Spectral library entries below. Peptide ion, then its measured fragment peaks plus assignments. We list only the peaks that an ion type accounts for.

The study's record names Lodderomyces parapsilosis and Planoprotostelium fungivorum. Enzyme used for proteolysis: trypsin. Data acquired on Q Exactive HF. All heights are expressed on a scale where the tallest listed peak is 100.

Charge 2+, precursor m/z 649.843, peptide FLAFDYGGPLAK
120.081 / 100 imm(F)
129.102 / 9 y1-H2O
136.076 / 12 imm(Y)
147.113 / 4 y1
212.104 / 7 internal-GGP
218.149 / 8 y2
233.165 / 55 a2
261.160 / 26 b2
263.103 / 4 internal-FD
268.167 / 4 internal-GPL
332.195 / 5 b3
428.285 / 12 y4
485.309 / 7 y5
542.326 / 13 y6
705.388 / 9 y7
820.416 / 10 y8
967.489 / 5 y9
1038.528 / 5 y10
Reliability: very strong

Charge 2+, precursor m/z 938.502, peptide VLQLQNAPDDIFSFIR
120.081 / 15 imm(F)
175.118 / 38 y1
185.165 / 51 a2
186.089 / 6 internal-NA
213.160 / 42 b2
214.155 / 19 internal-LQ-CO
242.150 / 63 internal-LQ
243.109 / 10 internal-QN
288.205 / 8 y2
314.146 / 11 internal-QNA
328.112 / 20 internal-PDD
341.218 / 82 b3
355.232 / 12 internal-LQL
370.209 / 10 internal-QLQ
435.270 / 8 y3
441.196 / 12 internal-PDDI
522.301 / 20 y4
669.373 / 21 y5
679.373 / 7 b6-NH3
782.453 / 72 y6
897.481 / 40 y7
1109.565 / 100 y9
1180.587 / 28 y10
1277.611 / 12 y11-NH3
1294.640 / 38 y11
1405.665 / 16 y12-NH3
1422.699 / 11 y12
1535.773 / 14 y13
Reliability: very strong

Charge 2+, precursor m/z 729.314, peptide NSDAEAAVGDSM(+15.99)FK
120.081 / 12 imm(F)
129.103 / 19 y1-H2O
130.087 / 10 y1-NH3
147.113 / 19 y1
174.088 / 29 a2
184.072 / 21 b2-H2O
185.056 / 34 b2-NH3
202.082 / 100 b2
256.092 / 8 internal-SDA-H2O
272.124 / 26 internal-AEA
274.103 / 18 internal-SDA
294.182 / 31 y2
299.098 / 30 b3-H2O
300.081 / 21 b3-NH3
316.114 / 13 internal-DAE
317.109 / 53 b3
370.137 / 9 b4-H2O
371.118 / 11 b4-NH3
377.218 / 17 y3-CH4SO
387.151 / 9 internal-DAEA
388.146 / 20 b4
400.183 / 8 y7++
441.214 / 12 y3
464.251 / 44 y4-CH4SO
517.189 / 10 b5
528.247 / 38 y4
571.205 / 8 b6-NH3
579.276 / 11 y5-CH4SO
636.299 / 74 y6-CH4SO
643.266 / 7 y5
700.296 / 44 y6
735.368 / 41 y7-CH4SO
799.362 / 24 y7
806.399 / 39 y8-CH4SO
870.400 / 22 y8
877.443 / 41 y9-CH4SO
941.442 / 22 y9
1006.478 / 18 y10-CH4SO
Reliability: very strong

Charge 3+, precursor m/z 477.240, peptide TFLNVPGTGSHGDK
120.081 / 44 imm(F)
127.087 / 8 internal-PG-CO
129.102 / 9 y1-H2O
130.087 / 5 y1-NH3
147.113 / 6 y1
155.081 / 5 internal-PG
186.124 / 18 internal-NV-CO
195.088 / 3 internal-HG
200.139 / 6 internal-LN-CO
214.119 / 3 internal-NV
221.128 / 100 a2
225.098 / 3 internal-SH
228.134 / 49 internal-LN
233.165 / 6 internal-FL-CO
249.124 / 21 b2
261.160 / 4 internal-FL
319.160 / 7 y3
327.203 / 2 internal-LNV
344.193 / 2 b3-H2O
375.205 / 3 internal-FLN
438.208 / 2 y4-H2O
456.220 / 10 y4
537.242 / 6 internal-PGTGSH
543.251 / 3 y5
600.272 / 7 y6
701.322 / 6 y7
740.330 / 4 y8-H2O
758.345 / 18 y8
837.387 / 7 y9-H2O
855.397 / 32 y9
1068.495 / 2 y11
Reliability: very strong